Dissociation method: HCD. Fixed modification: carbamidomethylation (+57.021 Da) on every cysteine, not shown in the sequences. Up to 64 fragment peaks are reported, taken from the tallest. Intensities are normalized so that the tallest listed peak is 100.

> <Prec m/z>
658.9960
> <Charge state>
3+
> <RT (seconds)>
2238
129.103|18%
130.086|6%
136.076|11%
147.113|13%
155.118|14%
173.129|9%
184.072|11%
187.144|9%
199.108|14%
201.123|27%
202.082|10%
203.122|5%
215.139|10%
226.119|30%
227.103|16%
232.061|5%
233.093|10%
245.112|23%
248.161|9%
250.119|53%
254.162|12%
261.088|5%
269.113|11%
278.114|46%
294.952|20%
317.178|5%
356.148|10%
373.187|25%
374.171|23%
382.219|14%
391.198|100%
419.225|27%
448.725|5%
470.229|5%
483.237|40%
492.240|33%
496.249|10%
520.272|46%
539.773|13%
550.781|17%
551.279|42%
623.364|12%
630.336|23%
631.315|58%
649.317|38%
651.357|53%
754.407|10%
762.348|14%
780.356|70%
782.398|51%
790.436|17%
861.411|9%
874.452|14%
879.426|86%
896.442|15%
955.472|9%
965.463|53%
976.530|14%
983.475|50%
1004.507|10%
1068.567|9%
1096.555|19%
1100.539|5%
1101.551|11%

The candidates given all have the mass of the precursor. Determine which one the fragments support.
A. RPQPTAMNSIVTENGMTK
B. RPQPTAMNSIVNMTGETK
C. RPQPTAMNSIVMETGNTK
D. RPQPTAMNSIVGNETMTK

Which one? C, RPQPTAMNSIVMETGNTK. b and y ions matched to peaks: 14 for A, 14 for B, 17 for C and 14 for D.

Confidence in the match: near certain
Marked peaks:
y1-H2O+: 129.103
y1-NH3+: 130.086
y1+: 147.113
internal SI-CO: 173.129
internal NS-H2O: 184.072
internal PT: 199.108
internal SI: 201.123
internal NS: 202.082
internal PQ: 226.119
y2+: 248.161
b2+: 254.162
b6-H2O++: 317.178
b3+: 382.219
y4+: 419.225
b8++: 448.725
b9-H2O++: 483.237
b9++: 492.240
y5+: 520.272
b10-H2O++: 539.773
a6+: 623.364
y6+: 649.317
b6+: 651.357
a7+: 754.407
y7-H2O+: 762.348
y7+: 780.356
b7+: 782.398
y16++: 861.411
y8+: 879.426
b8+: 896.442
a9+: 955.472
b9-H2O+: 965.463
b9+: 983.475
a10+: 1068.567
b10+: 1096.555